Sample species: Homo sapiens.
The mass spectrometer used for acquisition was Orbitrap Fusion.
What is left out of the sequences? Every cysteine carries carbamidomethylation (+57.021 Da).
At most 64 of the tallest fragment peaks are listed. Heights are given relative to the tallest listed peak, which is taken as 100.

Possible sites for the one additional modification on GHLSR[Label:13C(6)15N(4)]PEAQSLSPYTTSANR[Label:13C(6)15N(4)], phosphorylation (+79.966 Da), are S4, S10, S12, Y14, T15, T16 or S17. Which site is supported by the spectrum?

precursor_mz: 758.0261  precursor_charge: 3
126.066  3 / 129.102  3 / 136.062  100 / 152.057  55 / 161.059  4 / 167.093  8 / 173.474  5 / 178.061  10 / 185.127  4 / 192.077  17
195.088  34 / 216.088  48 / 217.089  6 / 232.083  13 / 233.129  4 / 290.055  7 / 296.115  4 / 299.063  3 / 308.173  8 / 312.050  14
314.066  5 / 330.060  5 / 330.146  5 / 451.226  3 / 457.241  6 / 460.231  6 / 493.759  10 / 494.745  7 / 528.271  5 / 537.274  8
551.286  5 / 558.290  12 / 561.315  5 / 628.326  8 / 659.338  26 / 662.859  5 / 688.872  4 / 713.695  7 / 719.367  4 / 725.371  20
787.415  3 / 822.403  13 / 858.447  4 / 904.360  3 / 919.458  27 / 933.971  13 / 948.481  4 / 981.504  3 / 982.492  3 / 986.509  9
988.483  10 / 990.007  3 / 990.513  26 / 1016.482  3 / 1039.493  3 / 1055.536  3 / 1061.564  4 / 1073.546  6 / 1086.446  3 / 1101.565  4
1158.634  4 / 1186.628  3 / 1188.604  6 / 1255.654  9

Modification at S12 explains b10^2+ at 537.274, b10 at 1073.546 and b11 at 1186.628; modification at S10 does not. The ion evidence from y8^2+ at 460.231, y7 at 822.403 and y8 at 919.458 matches a modified S12 and not a modification on Y14. Modification at S12 explains y6 at 659.338, y7 at 822.403 and y8 at 919.458; modification at T15 does not. So it is S12: GHLSR[Label:13C(6)15N(4)]PEAQSLS[Phospho]PYTTSANR[Label:13C(6)15N(4)].

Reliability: 99%
Annotation:
167.093 a2
185.127 y1
195.088 b2
308.173 b3
451.226 y8-H2O^2+
457.241 y4
460.231 y8^2+
493.759 b9^2+
494.745 y9-H3PO4^2+
528.271 b10-H2O^2+
537.274 b10^2+
551.286 y10-H3PO4^2+
558.290 y5
561.315 b5
628.326 b12-H3PO4^2+
659.338 y6
725.371 precursor-H3PO4^3+
787.415 b7
822.403 y7
858.447 b8
919.458 y8
933.971 y17-H3PO4^2+
986.509 b9
988.483 y9-H3PO4
990.513 y18-H3PO4^2+
1039.493 y18^2+
1055.536 b10-H2O
1073.546 b10
1086.446 y9
1101.565 y10-H3PO4
1158.634 a11
1186.628 b11
1188.604 y11-H3PO4
1255.654 b12-H3PO4